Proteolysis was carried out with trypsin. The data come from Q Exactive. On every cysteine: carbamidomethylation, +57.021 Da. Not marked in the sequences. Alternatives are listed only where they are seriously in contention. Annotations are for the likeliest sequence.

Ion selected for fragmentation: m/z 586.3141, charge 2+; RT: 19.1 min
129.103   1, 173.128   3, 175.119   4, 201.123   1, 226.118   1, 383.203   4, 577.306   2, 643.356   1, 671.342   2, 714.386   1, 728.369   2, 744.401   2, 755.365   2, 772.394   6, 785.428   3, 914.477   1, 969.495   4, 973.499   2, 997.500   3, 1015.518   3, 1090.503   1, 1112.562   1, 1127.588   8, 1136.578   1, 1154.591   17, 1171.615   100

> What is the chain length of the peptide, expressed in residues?
Residues: 11.

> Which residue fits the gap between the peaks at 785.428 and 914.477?
The peaks are 129.049 apart, matching glutamate (E) with residue mass 129.043.

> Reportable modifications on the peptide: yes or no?
The answer is no.

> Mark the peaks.
175.119 = y1 +R, 643.356 = y6, 714.386 = y7 +A, 785.428 = y8 +A, 914.477 = y9 +E, 1015.518 = y10 +T, 671.342 = b7, 772.394 = b8 +T, 997.500 = b10 +PQ, 383.203 = y3-NH3, 755.365 = b8-NH3, 744.401 = a8, 577.306 = parent-H2O++, 1171.615 = parent

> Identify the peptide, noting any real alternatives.
1. RTEAAAATPQR | confident

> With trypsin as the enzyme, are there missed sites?
After R1; 1 in total.